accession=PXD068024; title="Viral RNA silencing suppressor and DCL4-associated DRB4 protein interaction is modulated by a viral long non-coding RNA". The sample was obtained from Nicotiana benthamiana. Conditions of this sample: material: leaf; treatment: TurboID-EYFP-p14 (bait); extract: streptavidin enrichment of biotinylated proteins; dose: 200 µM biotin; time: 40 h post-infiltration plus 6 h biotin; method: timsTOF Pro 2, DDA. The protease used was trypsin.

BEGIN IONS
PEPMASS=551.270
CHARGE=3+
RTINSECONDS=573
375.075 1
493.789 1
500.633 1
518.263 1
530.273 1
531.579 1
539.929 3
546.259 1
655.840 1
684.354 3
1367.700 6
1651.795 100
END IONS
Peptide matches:
  M[Oxidation]HGGGPDVTAGRPLDR: low
Measured neutral mass: 1650.788 Da
What each peak is: 655.840 = y13++; 684.354 = y14++; 1367.700 = y14+; 1651.795 = p+